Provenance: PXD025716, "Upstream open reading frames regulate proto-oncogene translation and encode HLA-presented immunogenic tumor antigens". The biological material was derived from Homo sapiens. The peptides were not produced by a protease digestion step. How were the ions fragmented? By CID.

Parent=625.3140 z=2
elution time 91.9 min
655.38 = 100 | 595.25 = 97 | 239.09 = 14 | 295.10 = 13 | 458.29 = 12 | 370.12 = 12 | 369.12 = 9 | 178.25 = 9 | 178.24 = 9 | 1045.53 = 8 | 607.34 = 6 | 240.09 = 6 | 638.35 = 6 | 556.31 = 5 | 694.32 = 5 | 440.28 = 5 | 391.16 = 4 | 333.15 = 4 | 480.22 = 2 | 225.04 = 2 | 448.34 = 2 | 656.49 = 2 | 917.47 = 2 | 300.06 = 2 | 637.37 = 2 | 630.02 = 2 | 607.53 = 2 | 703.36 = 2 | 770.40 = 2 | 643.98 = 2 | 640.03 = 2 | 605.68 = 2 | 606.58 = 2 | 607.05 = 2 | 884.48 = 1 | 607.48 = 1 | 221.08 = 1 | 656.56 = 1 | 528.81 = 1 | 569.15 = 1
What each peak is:
- 333.15: y(2)
- 480.22: y(3)
- 595.25: y(4)
- 694.32: y(5)
- 556.31: b(5)
- 655.38: b(6)
- 770.40: b(7)
- 917.47: b(8)
- 1045.53: b(9)
- 637.37: b(6)-H2O
- 638.35: b(6)-NH3
- 391.16: internal DFQ
Best match: VTNQLVDFQW (prob. 99%)
Backbone bonds with an ion: 5 of 9
Measured neutral mass: 1248.613 Da
Order not shown by the fragments: V1-L5